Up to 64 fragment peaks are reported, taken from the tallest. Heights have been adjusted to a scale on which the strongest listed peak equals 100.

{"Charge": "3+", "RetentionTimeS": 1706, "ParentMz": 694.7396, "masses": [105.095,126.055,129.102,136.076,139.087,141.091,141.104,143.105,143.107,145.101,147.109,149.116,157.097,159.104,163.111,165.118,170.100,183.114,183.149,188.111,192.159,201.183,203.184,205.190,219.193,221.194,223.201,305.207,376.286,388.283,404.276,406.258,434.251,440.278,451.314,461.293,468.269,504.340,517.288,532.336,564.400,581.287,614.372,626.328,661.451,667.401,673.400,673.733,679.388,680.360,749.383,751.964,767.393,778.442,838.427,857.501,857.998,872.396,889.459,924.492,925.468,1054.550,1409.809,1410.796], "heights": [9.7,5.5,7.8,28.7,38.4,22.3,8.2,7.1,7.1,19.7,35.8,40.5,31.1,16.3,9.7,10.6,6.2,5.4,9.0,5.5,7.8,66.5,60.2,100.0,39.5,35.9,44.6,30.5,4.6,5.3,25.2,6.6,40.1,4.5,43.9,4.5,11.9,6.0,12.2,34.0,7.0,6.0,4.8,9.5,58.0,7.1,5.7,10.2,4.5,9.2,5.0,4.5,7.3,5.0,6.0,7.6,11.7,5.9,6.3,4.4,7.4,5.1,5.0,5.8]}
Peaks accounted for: [(451.31, "y1 +K[+304.2054]"), (564.40, "y2 +L"), (661.45, "y3 +P"), (434.25, "b1 +[+304.2054]-E"), (581.29, "b2 +M[+15.9949]"), (517.29, "b2-CH4SO"), (406.26, "a1"), (673.40, "precursor-CH4SO^3+"), (136.08, "imm Y"), (673.73, "precursor-CH4SO^3+ isotope")]
Proposed sequence: [+304.2054]-EM[+15.9949]YSASK[+304.2054]PLK[+304.2054]
ID confidence: 0.95
Modified residues: an iTRAQ 8-plex tag on the N-terminus, oxidation on M2, an iTRAQ 8-plex tag on K7 and an iTRAQ 8-plex tag on K10 | Chemical formula: C72[13C]21H156N21[15N]3O26S | Monoisotopic mass: 2081.1959 Da | Matched intensity: 20% | Cleavages seen: 5 of 9

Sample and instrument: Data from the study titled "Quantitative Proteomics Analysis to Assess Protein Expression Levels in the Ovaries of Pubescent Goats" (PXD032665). Source species: Capra hircus. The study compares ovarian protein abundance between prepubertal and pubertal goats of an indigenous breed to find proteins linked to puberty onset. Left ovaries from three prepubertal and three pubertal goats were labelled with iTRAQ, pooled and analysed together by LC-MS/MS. Recorded for this sample: strain: Anhui white goat; material: ovary; itraq mix: prepubertal and pubertal ovaries. Cleaved with trypsin. The measurements were made on Q Exactive HF.